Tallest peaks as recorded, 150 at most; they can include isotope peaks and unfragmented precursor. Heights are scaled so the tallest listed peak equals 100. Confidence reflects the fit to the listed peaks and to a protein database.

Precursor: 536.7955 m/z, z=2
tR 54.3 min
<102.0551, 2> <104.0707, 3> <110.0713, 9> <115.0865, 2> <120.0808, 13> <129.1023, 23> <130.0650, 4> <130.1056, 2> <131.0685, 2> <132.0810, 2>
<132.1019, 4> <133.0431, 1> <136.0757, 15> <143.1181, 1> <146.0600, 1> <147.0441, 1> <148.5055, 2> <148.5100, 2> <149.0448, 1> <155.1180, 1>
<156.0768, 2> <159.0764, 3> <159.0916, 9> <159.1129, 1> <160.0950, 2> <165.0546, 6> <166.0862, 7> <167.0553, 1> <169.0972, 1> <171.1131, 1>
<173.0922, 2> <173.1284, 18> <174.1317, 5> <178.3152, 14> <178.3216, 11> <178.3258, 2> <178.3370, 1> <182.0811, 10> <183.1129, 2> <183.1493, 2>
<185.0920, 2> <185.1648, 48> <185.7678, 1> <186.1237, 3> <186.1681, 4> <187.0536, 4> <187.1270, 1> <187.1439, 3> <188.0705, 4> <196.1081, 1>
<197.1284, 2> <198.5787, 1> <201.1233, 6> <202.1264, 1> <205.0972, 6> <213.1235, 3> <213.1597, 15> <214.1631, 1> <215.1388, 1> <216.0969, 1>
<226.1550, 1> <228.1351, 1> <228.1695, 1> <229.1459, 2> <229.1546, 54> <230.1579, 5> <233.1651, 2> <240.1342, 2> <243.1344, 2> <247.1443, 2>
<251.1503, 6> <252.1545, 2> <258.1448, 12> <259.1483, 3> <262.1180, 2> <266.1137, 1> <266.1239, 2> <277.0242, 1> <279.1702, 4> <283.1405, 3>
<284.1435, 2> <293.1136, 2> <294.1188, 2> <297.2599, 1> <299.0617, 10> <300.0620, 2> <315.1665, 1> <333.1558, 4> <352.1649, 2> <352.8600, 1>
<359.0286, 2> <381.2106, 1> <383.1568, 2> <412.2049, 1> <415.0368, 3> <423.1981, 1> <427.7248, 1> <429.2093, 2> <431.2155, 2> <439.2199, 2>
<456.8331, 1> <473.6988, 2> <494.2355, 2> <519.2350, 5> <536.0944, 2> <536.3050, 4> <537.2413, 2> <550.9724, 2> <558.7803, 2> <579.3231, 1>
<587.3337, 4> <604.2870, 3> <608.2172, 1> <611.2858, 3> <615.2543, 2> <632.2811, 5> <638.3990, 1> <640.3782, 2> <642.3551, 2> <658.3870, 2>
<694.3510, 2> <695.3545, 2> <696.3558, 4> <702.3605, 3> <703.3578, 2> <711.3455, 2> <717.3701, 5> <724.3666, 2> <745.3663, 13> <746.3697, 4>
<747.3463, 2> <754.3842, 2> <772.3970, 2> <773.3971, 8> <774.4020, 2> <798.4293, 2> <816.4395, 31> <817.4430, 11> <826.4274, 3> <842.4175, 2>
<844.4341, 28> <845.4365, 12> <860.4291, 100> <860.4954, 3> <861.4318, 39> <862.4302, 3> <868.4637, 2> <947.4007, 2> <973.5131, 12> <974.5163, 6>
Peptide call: VLSADRCVPL - 99%
Precursor mass error: +1.7 ppm
Share of listed intensity explained: 56%
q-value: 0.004
Protein: IgGFc-binding protein (FCGBP, Q9Y6R7)
Species: Homo sapiens
Measured neutral mass: 1071.576 Da
Peak identities:
| m/z | ion |
|---|---|
| 132.1019 | y1 |
| 229.1546 | y2 |
| 587.3337 | y5 |
| 702.3605 | y6 |
| 773.3971 | y7 |
| 860.4291 | y8 |
| 973.5131 | y9 |
| 213.1597 | b2 |
| 642.3551 | b6 |
| 745.3663 | b7 |
| 844.4341 | b8 |
| 842.4175 | y8-H2O |
| 826.4274 | b8-H2O |
| 185.1648 | a2 |
| 717.3701 | a7 |
| 816.4395 | a8 |
| 159.0764 | int SA |
| 173.1284 | int LS-CO |
| 183.1129 | int LS-H2O |
| 197.1284 | int VP |
| 201.1233 | int LS |
| 174.1317 | int LS-CO 13C |
| 186.1681 | a2 13C |
| 202.1264 | int LS 13C |
| 214.1631 | b2 13C |
| 230.1579 | y2 13C |
| 703.3578 | y6 13C |
| 746.3697 | b7 13C |
| 774.4020 | y7 13C |
| 817.4430 | a8 13C |
| 845.4365 | b8 13C |
| 861.4318 | y8 13C |
| 862.4302 | y8 13C2 |
| 974.5163 | y9 13C |

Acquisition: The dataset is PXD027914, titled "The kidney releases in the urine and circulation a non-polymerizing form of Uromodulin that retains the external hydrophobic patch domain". The sample under study is from Homo sapiens. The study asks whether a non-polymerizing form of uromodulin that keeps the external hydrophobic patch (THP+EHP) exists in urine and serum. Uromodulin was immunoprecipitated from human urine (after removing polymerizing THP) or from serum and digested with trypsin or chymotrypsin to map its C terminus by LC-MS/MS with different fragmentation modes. Conditions of this sample: method: Orbitrap Fusion Lumos, chymotrypsin digest, EThcD. The sample was digested using chymotrypsin. Ion dissociation was performed by HCD.